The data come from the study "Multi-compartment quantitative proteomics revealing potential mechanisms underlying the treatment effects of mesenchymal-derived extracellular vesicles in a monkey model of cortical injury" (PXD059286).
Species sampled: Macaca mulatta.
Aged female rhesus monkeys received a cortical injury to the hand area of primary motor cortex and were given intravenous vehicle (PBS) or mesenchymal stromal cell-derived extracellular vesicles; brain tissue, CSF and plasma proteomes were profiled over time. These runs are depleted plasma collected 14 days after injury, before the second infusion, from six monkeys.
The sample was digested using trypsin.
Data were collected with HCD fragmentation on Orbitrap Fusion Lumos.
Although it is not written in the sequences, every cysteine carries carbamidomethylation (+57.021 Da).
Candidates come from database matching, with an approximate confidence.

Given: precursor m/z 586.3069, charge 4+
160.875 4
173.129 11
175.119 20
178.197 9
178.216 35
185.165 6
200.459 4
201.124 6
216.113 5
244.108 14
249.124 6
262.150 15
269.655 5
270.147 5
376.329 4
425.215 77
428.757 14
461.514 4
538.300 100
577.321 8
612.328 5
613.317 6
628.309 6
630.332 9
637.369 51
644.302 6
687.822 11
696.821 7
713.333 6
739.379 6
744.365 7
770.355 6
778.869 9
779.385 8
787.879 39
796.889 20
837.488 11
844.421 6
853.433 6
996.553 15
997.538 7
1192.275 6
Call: EFTHLGKEDFTSLSLVLYSR, 0.90
Modified residues: none
Chemical formula: C107H164N26O33
Theoretical neutral mass: 2341.1954 Da
Error: +1.3 ppm
Bond coverage: 9 of 19
Neutral mass: 2341.198 Da
Residues whose order the peaks leave open: E1-L5, G6-S12
Fragment assignments:
175.119	y1
262.150	y2
425.215	y3
538.300	y4
269.655	y4++
637.369	y5
837.488	y7
628.309	b5
696.821	b12++
796.889	b14++
853.433	b15++
644.302	b11-H2O++
687.822	b12-H2O++
744.365	b13-H2O++
787.879	b14-H2O++
844.421	b15-H2O++
249.124	a2
173.129	int SL-CO
201.124	int SL